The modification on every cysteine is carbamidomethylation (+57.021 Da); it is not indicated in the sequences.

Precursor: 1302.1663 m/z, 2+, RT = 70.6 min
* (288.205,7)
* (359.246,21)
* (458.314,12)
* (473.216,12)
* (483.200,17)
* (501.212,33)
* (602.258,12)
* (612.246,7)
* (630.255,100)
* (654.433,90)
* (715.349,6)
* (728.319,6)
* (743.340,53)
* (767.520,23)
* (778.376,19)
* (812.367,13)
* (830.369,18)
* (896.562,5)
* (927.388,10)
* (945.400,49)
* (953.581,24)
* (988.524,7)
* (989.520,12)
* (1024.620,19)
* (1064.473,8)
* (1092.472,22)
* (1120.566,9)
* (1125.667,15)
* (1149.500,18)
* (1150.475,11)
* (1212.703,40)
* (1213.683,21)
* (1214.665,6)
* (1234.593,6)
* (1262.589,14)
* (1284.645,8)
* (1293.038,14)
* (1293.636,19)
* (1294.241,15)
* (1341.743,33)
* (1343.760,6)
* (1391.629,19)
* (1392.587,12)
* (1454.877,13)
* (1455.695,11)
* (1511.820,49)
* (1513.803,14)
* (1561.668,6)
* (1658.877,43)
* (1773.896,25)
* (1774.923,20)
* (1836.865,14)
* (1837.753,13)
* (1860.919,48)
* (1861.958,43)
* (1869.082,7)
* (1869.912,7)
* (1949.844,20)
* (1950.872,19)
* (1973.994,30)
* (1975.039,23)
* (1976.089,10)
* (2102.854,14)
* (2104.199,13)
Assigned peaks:
ion	m/z
y2	288.205
y3	359.246
y4	458.314
y6	654.433
y7	767.520
y8	896.562
y9	953.581
y10	1024.620
y11	1125.667
y12	1212.703
y13	1341.743
b4	501.212
b5	630.255
b6	743.340
b7	830.369
b8	945.400
b9	1092.472
b10	1149.500
b11	1262.589
b12	1391.629
b4-H2O	483.200
b5-H2O	612.246
b7-H2O	812.367
b8-H2O	927.388
b14-H2O	1561.668
a4	473.216
a5	602.258
a6	715.349
a9	1064.473
parent-NH3++	1293.636
First choice: [+27.9949]-TFSHELSDFGLESTAGEIPVVAIR (prob. 80%)
Measured neutral mass: 2602.318 Da

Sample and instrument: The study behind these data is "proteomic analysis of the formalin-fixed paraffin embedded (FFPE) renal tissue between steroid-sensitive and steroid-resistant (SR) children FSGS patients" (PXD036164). Sample organism: Homo sapiens. Sample details: material: kidney biopsy, formalin-fixed paraffin-embedded; clinical group: focal segmental glomerulosclerosis (children). The protease here was trypsin. Fragmentation: HCD; instrument: Q Exactive HF.